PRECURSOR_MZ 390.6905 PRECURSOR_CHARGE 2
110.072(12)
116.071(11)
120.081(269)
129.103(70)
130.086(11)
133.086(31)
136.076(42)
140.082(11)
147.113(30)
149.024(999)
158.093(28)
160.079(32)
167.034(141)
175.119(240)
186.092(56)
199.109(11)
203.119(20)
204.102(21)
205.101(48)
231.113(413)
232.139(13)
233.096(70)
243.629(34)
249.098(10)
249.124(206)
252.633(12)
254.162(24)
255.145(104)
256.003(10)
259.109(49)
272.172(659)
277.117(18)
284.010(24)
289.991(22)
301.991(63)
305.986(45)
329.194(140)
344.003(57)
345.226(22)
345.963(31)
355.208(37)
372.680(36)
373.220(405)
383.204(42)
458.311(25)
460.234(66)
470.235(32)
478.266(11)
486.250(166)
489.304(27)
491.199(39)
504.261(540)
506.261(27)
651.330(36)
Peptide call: EFMTPR
Estimated probability: 0.99
Other candidates: none
Modifications: none; Molecular formula: C34H53N9O10S; Calculated mass: 779.3636 Da; Precursor mass error: +3.6 ppm; Explained intensity: 54%; Bond coverage: 5 of 5; Order not shown by the fragments: none
Labelled peaks:
imm(F): 120.081
y1-NH3: 158.093
y1: 175.119
int(TP): 199.109
int(MT-CO): 205.101
int(MT): 233.096
y4-H2O^2: 243.629
a2: 249.124
y4^2: 252.633
y2-H2O: 254.162
y2-NH3: 255.145
b2-H2O: 259.109
y2: 272.172
b2: 277.117
y3-H2O: 355.208
y3: 373.220
y4-H2O: 486.250
b4-H2O: 491.199
y4: 504.261
y5: 651.330

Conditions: The biological source of the sample is Homo sapiens. The proteins were cleaved with trypsin. The data were collected using HCD fragmentation.